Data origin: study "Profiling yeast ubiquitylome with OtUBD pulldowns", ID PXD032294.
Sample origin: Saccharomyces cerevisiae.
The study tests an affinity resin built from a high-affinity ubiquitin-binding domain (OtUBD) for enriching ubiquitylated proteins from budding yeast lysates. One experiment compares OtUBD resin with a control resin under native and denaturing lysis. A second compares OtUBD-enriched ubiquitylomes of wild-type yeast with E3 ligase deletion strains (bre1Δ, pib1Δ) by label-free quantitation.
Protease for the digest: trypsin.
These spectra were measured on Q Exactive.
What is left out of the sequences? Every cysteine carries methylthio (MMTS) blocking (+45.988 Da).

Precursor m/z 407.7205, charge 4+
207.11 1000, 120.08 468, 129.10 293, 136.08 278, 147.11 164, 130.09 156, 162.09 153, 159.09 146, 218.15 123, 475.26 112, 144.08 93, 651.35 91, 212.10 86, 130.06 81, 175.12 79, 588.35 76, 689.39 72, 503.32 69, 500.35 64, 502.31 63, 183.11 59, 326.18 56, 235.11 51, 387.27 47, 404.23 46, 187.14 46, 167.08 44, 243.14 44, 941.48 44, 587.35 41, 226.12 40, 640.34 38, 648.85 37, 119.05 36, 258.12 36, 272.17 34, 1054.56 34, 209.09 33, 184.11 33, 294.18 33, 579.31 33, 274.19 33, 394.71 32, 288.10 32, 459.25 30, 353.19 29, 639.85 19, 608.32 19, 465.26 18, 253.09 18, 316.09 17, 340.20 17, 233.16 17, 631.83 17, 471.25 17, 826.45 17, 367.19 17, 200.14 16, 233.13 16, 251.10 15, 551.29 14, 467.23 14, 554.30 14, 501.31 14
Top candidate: SFPNKIDHTIAWAK
Reliability: 99%
Theoretical neutral mass: 1626.8518 Da | Share of listed intensity explained: 64% | Cleavages seen: 11 of 13 | Source protein: Ubiquitin-activating enzyme E1 1 (UBA1, P22515) | Protein's organism: Saccharomyces cerevisiae | Observed mass: 1626.853 Da
Interpreted peaks: immonium F at 120.08 | y_1-H2O+ at 129.10 | y_1-NH3+ at 130.09 | y_1+ at 147.11 | immonium W at 159.09 | internal-PN-CO at 184.11 | y_2-H2O+ at 200.14 | a_2+ at 207.11 | internal-PN at 212.10 | y_2+ at 218.15 | b_2+ at 235.11 | internal-NK at 243.14 | internal-DH at 253.09 | internal-AW at 258.12 | internal-PNK at 340.20 | y_3+ at 404.23 | y_12+++ at 465.26 | internal-IDHT at 467.23 | y_4+ at 475.26 | y_5+ at 588.35 | y_11-H2O++ at 639.85 | y_11-NH3++ at 640.34 | y_11++ at 648.85 | y_6+ at 689.39 | y_7+ at 826.45 | y_8+ at 941.48 | y_9+ at 1054.56